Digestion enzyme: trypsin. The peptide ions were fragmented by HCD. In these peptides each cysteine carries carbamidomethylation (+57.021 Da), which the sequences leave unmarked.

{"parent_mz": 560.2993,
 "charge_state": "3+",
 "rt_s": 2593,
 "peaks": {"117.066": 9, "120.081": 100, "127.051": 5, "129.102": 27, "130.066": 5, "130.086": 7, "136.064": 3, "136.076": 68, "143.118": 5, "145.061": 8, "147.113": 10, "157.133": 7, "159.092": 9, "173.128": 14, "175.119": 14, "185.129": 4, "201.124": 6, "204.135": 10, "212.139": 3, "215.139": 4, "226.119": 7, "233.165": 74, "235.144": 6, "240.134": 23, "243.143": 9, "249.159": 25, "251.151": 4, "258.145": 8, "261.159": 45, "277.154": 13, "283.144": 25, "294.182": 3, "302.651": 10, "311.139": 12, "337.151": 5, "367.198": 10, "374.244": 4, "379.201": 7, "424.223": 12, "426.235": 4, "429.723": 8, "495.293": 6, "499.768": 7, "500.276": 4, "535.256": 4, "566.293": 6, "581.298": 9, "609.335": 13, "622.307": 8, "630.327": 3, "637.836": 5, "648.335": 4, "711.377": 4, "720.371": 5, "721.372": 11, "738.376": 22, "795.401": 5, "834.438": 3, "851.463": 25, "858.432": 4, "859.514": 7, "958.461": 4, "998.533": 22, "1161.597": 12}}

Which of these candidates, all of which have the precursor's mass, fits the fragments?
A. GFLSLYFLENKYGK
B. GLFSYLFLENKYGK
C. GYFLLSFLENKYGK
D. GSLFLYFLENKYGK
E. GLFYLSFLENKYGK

D fits best.

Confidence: 99%
Fragment matches:
117.07	a2
120.08	F immonium
127.05	b2-H2O
129.10	y1-H2O
130.09	y1-NH3
136.08	Y immonium
145.06	b2
147.11	y1
173.13	int SL-CO
201.12	int SL
204.14	y2
233.17	int LF-CO
240.13	b3-H2O
243.14	int NK
249.16	int LY-CO
258.15	b3
261.16	int LF
277.15	int LY
283.14	int YF-CO
311.14	int YF
367.20	y3
374.24	int LFL
424.22	int FLY
426.24	y7^2+
495.29	y4
499.77	y8^2+
581.30	y9^2+
609.34	y5
637.84	y10^2+
648.34	b11-NH3^2+
711.38	y11^2+
720.37	y6-H2O
738.38	y6
834.44	y7-NH3
851.46	y7
998.53	y8
1161.60	y9